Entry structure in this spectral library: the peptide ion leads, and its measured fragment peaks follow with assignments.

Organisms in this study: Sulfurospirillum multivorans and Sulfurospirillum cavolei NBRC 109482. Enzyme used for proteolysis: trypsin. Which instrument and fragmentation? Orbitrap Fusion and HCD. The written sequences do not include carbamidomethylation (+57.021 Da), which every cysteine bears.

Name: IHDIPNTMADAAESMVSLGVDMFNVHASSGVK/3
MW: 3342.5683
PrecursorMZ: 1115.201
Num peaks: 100
104.053 5 immonium M
110.071 8 immonium H
120.081 11 immonium F
129.102 16 y1-H2O
130.086 7 y1-NH3
136.076 15
147.113 16 y1
166.061 15
169.097 5
171.113 5 internal-LG
173.128 6 internal-SL-CO
173.450 49
173.455 48
175.119 9
183.149 6 internal-IP-CO
200.139 6
201.087 6 internal-AE
201.123 5 internal-SL
204.134 5
211.144 7 internal-IP
212.103 8 internal-PN
215.139 6
216.097 5 internal-NT
223.155 7 a2
228.134 8
234.123 12
243.134 6
251.150 46 b2
253.093 8 internal-HD
258.108 6 internal-ADA
258.145 5 internal-SLG
313.151 5 internal-PNT
326.171 5 internal-DIP
329.145 6 internal-ADAA
348.167 7 b3-H2O
366.177 100 b3
374.239 6
394.172 21
414.270 7
445.276 6
451.267 25 a4
477.267 17 y5
479.261 60 b4
515.228 6 internal-PNTMA
548.303 13 y6
588.796 7 y11^2
590.276 14 b11^2
625.797 7 b12^2
630.255 11 internal-PNTMAD
646.311 10 y12^2
675.347 5
685.363 33 y7
690.319 13 b13^2
695.842 6 y13^2
715.824 6
724.355 9 y14^2
724.826 16 b14-H2O^2
725.327 20 b14-H2O^2 iso1
733.833 33 b14^2
784.432 11 y8
790.348 12 b15-H2O^2
791.404 6 b7
792.341 5
799.355 6 b15^2
824.412 11 y16^2
848.886 6 b16^2
874.888 5
883.398 10 b17-H2O^2
892.405 8 b17^2
898.474 22 y9
901.374 10
922.444 14 b8
977.455 6 b19^2
993.480 9 b9
1043.487 5
1045.543 20 y10
1077.839 6
1108.505 12 b10
1111.090 5
1176.587 17 y11
1179.551 10 b11
1224.893 5
1250.588 6 b12
1291.612 36 y12
1379.629 12 b13
1389.713 5
1390.681 11 y13
1424.654 8 y28-NH3^2
1433.166 33 y28^2
1433.667 65 y28^2 iso1
1447.701 49 y14
1467.661 5
1489.709 7 y29^2
1547.218 7 y30^2
1560.784 12 y15
1579.690 5 b15-H2O
1597.691 5 b15
1647.814 23 y16
1696.769 5 b16
1746.886 7 y17
Posterior probability: 0.99